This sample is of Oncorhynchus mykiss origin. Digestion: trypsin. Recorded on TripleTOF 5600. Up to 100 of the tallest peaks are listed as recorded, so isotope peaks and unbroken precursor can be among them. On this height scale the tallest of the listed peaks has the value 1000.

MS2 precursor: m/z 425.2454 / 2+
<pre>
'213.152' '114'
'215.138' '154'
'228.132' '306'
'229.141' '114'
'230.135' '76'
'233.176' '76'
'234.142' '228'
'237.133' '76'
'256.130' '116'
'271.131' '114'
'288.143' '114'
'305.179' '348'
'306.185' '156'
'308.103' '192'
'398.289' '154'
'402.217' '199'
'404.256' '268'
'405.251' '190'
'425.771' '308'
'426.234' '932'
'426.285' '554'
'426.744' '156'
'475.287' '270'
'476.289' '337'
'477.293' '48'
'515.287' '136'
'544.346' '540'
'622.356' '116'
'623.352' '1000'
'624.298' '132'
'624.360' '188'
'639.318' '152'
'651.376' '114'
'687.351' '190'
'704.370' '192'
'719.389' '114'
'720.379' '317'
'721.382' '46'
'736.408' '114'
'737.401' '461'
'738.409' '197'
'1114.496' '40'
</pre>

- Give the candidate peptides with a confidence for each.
  1. LNFAVASK	99%

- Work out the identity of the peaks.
  y2 234.142
y3 305.179
y4 404.256
y5 475.287
y6 622.356
y7 736.408
b2 228.132
y5-H2O++ 229.141
y3 isotope 306.185